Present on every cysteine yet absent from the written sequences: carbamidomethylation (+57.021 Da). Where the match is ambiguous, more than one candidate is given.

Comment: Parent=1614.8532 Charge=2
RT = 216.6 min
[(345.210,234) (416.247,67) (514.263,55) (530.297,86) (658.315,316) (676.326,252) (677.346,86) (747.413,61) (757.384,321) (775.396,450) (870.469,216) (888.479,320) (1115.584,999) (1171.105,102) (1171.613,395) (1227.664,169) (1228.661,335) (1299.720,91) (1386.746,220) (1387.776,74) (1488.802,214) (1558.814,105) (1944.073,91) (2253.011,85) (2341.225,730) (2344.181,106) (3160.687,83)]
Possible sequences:
1) DVGFGSLVIPGGSVASNLATSALPAGNVFNAPTK [very likely, 90%]
PTMs: none
Calculated monoisotopic mass: 3227.6826 Da
Intensity explained: 80%
Bonds covered: 11 of 33
Source protein: SR-related and CTD-associated factor 8 (SCAF8, Q9UPN6)
Measured neutral mass: 3227.692 Da
Residues whose order the peaks leave open: D1-L7, P10-L18, A19-T20, P24-F29, P32-K34
Fragment matches: 1115.584 is y11, 2341.225 is y25, 775.396 is b8, 1228.661 is y12, 757.384 is b8-H2O, 888.479 is b9, 658.315 is b7-H2O, 676.326 is b7, 345.210 is y3, 1386.746 is y14, 870.469 is b9-H2O, 1227.664 is y26^2+, 1558.814 is y16, 1171.105 is y25^2+, 1299.720 is y13, 530.297 is y5, 416.247 is y4

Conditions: The sample comes from Homo sapiens. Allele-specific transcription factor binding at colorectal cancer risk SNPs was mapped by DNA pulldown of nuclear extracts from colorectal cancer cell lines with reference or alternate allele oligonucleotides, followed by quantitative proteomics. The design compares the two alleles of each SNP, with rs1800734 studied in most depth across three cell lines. Enzyme: trypsin. MS2 fragmentation method: HCD.